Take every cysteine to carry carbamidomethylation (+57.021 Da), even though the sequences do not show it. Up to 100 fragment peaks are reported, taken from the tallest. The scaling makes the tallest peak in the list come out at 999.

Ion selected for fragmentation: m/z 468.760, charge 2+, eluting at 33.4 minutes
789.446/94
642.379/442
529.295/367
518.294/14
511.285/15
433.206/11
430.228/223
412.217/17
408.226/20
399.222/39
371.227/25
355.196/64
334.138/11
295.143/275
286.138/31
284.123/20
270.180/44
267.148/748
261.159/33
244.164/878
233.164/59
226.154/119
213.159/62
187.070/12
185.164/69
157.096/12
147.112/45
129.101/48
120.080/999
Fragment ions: [(147.112, "y1"), (244.164, "y2"), (430.228, "y4"), (529.295, "y5"), (642.379, "y6"), (789.446, "y7"), (295.143, "b2"), (408.226, "b3"), (129.101, "y1-H2O"), (226.154, "y2-H2O"), (355.196, "y3-H2O"), (412.217, "y4-H2O"), (511.285, "y5-H2O"), (267.148, "a2"), (157.096, "int(VG)"), (185.164, "int(IV-CO)"), (187.070, "int(GE)"), (213.159, "int(IV)"), (233.164, "int(FI-CO)"), (261.159, "int(FI)"), (270.180, "int(IVG)"), (284.123, "int(GEP)"), (286.138, "int(VGE)"), (399.222, "int(IVGE)"), (120.080, "Imm-F")]
Assignment: FFIVGEPK
Confidence: 0.50
Close rivals: FFLVGEPK, 0.50
The I/L forms fit the peaks equally well.

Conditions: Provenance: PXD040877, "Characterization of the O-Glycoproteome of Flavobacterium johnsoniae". Species of origin: Flavobacterium johnsoniae UW101. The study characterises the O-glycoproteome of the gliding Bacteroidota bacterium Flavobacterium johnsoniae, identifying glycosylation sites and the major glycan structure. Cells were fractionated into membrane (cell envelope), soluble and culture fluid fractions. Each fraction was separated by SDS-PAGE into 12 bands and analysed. The sample: strain: UW101; material: soluble fraction; extract: SDS-PAGE gel bands, trypsin digest. Protein digestion was performed with trypsin. Tandem mass spectra were obtained on Orbitrap Fusion Lumos.